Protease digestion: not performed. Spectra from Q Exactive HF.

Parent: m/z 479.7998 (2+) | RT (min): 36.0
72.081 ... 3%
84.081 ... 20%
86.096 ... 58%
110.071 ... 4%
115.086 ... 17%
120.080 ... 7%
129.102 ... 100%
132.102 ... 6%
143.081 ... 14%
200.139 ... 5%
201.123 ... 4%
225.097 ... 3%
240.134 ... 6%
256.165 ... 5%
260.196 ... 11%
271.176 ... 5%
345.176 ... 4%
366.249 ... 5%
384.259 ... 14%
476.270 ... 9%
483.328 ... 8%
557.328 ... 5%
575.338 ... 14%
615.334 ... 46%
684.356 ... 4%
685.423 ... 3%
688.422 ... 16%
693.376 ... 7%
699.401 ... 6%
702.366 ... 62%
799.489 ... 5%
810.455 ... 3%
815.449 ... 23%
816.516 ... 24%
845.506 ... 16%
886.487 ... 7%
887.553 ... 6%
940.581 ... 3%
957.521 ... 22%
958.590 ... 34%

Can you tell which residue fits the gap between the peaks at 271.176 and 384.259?
The distance between the peaks is 113.083, which fits the residue mass of leucine or isoleucine (L/I), 113.084.

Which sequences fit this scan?
  AAKLVSEKL: 99%

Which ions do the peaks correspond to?
132.102	y1
260.196	y2
476.270	y4
575.338	y5
688.422	y6
816.516	y7
887.553	y8
143.081	b2
271.176	b3
384.259	b4
483.328	b5
699.401	b7
557.328	y5-H2O
799.489	y7-NH3
366.249	b4-H2O
115.086	a2
958.590	precursor
345.176	int. SEK
72.081	imm. V
84.081	imm. K-NH3
86.096	imm. L/I
Likely also present: AAISHGRVF/2 at m/z 479.27, with b3 256.165, y5 615.334, b7 693.376, y6 702.366, y7 815.449, y8 886.487